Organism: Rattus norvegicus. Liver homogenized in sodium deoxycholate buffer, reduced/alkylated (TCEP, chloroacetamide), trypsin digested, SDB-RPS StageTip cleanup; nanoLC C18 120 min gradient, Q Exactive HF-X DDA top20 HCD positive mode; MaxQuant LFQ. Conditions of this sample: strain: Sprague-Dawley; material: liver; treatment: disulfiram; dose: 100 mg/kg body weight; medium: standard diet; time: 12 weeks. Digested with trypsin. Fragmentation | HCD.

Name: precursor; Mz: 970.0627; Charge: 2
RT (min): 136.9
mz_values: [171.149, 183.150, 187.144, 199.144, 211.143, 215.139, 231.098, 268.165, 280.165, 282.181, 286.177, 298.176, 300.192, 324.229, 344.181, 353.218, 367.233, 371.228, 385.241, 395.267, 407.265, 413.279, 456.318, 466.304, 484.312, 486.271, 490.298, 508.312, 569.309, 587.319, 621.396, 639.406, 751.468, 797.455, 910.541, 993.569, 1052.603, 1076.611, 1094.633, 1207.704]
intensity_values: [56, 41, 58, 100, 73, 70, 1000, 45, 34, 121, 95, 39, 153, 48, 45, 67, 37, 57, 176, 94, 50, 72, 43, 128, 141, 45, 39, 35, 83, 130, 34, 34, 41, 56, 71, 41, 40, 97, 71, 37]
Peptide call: VVTIAPGLFATPLLTTLPD
Estimated probability: 90%
Modifications: none
Chemical formula: C92H151N19O26
Theoretical neutral mass: 1938.1078 Da
Error: +1.6 ppm
Backbone bonds with an ion: 7 of 18
Source protein: 3-hydroxyacyl-CoA dehydrogenase type-2 (Hsd17b10, O70351)
Residues: 193-211
Observed mass: 1938.111 Da
Specificity: one end was not made by the enzyme
Order not fixed by the main ion series: P6-L8, F9-T16, P18-D19
Peak annotations: 171.15 a2, 183.15 internal-PL-CO, 187.14 internal-TI-CO, 199.14 b2, 211.14 internal-PL, 215.14 internal-TI, 231.10 y2, 268.17 internal-PGL, 282.18 b3-H2O, 286.18 internal-TIA, 300.19 b3, 324.23 internal-PLL, 344.18 y3, 385.24 internal-VTIA, 395.27 b4-H2O, 413.28 b4, 456.32 a5, 466.30 b5-H2O, 484.31 b5, 486.27 internal-PGLFA, 587.32 internal-PGLFAT, 639.41 internal-PLLTTL, 751.47 b8